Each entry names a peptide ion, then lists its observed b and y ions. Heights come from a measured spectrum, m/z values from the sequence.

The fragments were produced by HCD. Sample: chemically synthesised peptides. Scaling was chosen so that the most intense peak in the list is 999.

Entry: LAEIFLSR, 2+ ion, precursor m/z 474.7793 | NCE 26
175.119	105	y1
185.128	868	b2
261.655	53	y4²⁺
262.151	235	y2
314.171	526	b3
375.235	227	y3
382.719	32	y6²⁺
418.237	38	y7²⁺
427.255	92	b4
522.303	855	y4
574.324	55	b5
635.388	577	y5
764.430	999	y6
835.467	441	y7

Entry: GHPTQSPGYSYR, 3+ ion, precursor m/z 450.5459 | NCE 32
175.119	173	y1
195.088	386	b2
261.127	27	b5²⁺
292.140	28	b3
294.642	12	y4²⁺
304.643	15	b6²⁺
338.182	90	y2
371.680	453	y6²⁺
393.188	56	b4
415.196	33	y7²⁺
425.214	365	y3
521.247	138	b5
588.278	343	y4
608.279	167	b6
645.299	999	y5
742.352	703	y6
762.353	44	b8
829.384	89	y7
957.442	22	y8
1058.490	21	y9

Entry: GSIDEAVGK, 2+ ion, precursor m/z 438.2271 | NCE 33
145.061	134	b2
147.113	103	y1
204.134	645	y2
258.145	10	b3
303.203	340	y3
309.658	2	y6²⁺
366.200	32	y7²⁺
373.172	12	b4
374.240	245	y4
502.214	3	b5
503.282	282	y5
618.309	999	y6
731.393	175	y7
818.425	3	y8

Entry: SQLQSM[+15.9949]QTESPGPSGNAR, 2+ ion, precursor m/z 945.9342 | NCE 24
175.119	71	y1
216.098	281	b2
246.156	74	y2
329.182	149	b3
360.199	30	y3
417.220	61	y4
457.241	77	b4
504.252	29	y5
544.273	57	b5
601.305	109	y6
658.327	59	y7
691.308	53	b6
717.818	57	y14²⁺
755.379	999	y8
781.847	147	y15²⁺
819.367	63	b7
838.389	304	y16²⁺
842.411	562	y9
902.418	40	y17²⁺
920.414	51	b8
971.454	173	y10
1049.457	141	b9
1072.502	267	y11
1136.489	249	b10
1200.560	135	y12
1290.563	40	b12
1347.596	151	y13
1434.628	364	y14
1562.686	99	y15
1645.712	18	b16
1675.770	34	y16
1716.749	37	b17

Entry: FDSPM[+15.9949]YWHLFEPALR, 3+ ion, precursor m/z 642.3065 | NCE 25
175.119	45	y1
228.650	35	y4²⁺
263.103	559	b2
288.203	11	y2
350.135	218	b3
359.240	8	y3
456.293	180	y4
491.777	79	y8²⁺
540.716	21	b8²⁺
584.817	78	y9²⁺
585.336	118	y5
594.223	20	b5
597.258	26	b9²⁺
666.348	137	y10²⁺
670.792	11	b10²⁺
732.404	133	y6
735.313	21	b11²⁺
739.866	116	y11²⁺
788.392	775	y12²⁺
831.909	999	y13²⁺
845.488	69	y7
889.422	368	y14²⁺
982.547	43	y8

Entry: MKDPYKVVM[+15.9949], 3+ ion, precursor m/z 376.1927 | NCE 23
166.053	794	y1
188.088	68	b3²⁺
260.143	172	b2
265.122	106	y2
364.190	62	y3
375.170	843	b3
376.704	549	y6²⁺
431.728	183	b7²⁺
434.218	104	y7²⁺
472.222	70	b4
481.262	669	b8²⁺
492.285	639	y4
498.265	999	y8²⁺
635.286	67	b5
655.348	148	y5
862.449	73	b7
867.428	52	y7

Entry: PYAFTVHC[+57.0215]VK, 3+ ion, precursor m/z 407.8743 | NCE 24
136.075	296	immonium Y
147.113	164	y1
246.181	47	y2
261.123	266	b2
272.139	409	y4²⁺
321.673	94	y5²⁺
332.160	192	b3
372.197	223	y6²⁺
406.212	445	y3
408.706	77	b7²⁺
445.731	632	y7²⁺
479.229	149	b4
481.250	956	y8²⁺
488.721	149	b8²⁺
538.255	37	b9²⁺
543.271	958	y4
562.781	999	y9²⁺
580.277	181	b5
642.339	323	y5
679.345	22	b6
743.387	500	y6
816.404	23	b7
890.455	344	y7
961.492	83	y8

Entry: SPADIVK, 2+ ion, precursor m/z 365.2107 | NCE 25
147.113	95	y1
185.092	105	b2
246.181	37	y2
256.129	18	b3
273.168	2	y5²⁺
321.695	999	y6²⁺
359.265	35	y3
371.156	31	b4
474.292	64	y4
484.240	30	b5
545.329	403	y5
583.309	10	b6
642.382	130	y6

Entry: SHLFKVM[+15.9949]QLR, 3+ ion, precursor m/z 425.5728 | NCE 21
175.119	9	y1
225.098	487	b2
288.203	11	y2
331.686	26	y5²⁺
338.182	110	b3
356.711	13	b6²⁺
395.734	87	y6²⁺
416.262	34	y3
469.268	305	y7²⁺
485.251	11	b4
525.810	999	y8²⁺
550.800	9	b9²⁺
563.297	61	y4
594.340	23	y9²⁺
613.346	11	b5
662.365	61	y5
790.460	35	y6
937.529	9	y7

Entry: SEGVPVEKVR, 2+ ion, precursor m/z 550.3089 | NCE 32
175.119	41	y1
217.082	195	b2
274.103	506	b3
274.187	9	y2
364.227	336	y6²⁺
373.172	81	b4
402.282	31	y3
413.761	17	y7²⁺
442.272	24	y8²⁺
470.225	3	b5
506.793	8	y9²⁺
531.325	53	y4
630.393	30	y5
727.446	999	y6
826.515	10	y7
883.536	112	y8
925.499	5	b9

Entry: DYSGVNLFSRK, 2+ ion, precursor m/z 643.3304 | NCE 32
147.113	74	y1
279.098	505	b2
303.214	47	y2
366.130	141	b3
382.724	82	y6²⁺
390.246	191	y3
423.151	173	b4
432.259	51	y7²⁺
460.769	208	y8²⁺
504.285	691	y9²⁺
522.219	86	b5
537.314	480	y4
585.817	285	y10²⁺
636.262	15	b6
650.398	277	y5
749.346	41	b7
764.441	999	y6
863.510	187	y7
920.531	513	y8
1007.563	847	y9
1139.548	28	b10

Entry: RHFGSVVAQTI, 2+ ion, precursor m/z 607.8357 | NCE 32
132.102	218	y1
233.150	553	y2
294.167	85	b2
342.682	357	b6²⁺
361.208	45	y3
392.217	535	b7²⁺
427.735	373	b8²⁺
432.245	35	y4
441.236	50	b3
491.764	193	b9²⁺
498.257	46	b4
542.288	102	b10²⁺
585.289	131	b5
684.358	726	b6
783.426	924	b7
854.463	999	b8
982.522	758	b9
1083.569	51	b10